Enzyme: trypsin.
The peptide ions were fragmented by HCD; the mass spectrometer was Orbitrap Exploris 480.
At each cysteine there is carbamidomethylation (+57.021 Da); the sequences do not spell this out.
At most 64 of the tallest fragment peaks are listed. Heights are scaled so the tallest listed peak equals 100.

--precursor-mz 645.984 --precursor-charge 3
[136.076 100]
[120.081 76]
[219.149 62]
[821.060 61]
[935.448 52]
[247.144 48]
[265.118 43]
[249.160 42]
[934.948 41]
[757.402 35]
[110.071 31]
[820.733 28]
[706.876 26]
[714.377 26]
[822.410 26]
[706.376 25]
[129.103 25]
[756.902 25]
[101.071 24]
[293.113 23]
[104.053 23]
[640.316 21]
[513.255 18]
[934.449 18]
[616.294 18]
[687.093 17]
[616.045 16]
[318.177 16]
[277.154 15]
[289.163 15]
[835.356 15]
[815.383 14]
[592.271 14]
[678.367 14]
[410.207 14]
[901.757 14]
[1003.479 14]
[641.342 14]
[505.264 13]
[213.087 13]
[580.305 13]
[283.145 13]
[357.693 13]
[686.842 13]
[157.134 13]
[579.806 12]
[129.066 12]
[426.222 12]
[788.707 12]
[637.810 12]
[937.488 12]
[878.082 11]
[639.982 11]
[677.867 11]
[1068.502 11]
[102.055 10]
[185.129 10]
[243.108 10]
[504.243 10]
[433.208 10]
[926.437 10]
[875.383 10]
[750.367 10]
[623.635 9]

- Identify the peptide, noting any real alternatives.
  * EYMTGPVHGIHPLAN(deam)GGGK - confident, 98%

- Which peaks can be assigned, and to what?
  318.177 y4 | 433.208 y5 +N(deam) | 504.243 y6 +A | 714.377 y8 +PL | 357.693 y8++ | 426.222 y9++ +H | 579.806 y12++ +HGI | 677.867 y14++ +PV | 706.376 y15++ +G | 756.902 y16++ +T | 822.410 y17++ +M | 293.113 b2 +EY | 129.103 y1-H2O | 102.055 a1 | 265.118 a2 | 639.982 parent-H2O+++ | 640.316 parent-NH3+++ | 104.053 imm. M | 110.071 imm. H | 136.076 imm. Y | 580.305 y12++ isotope | 678.367 y14++ isotope | 706.876 y15++ isotope | 757.402 y16++ isotope

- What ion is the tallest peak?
  It is imm. Y at m/z 136.076: the immonium ion of tyrosine.

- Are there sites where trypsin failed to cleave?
  There are none.

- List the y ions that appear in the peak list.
  y4, y5, y6, y8, y9, y12, y14, y15, y16 and y17.

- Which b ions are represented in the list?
  b2.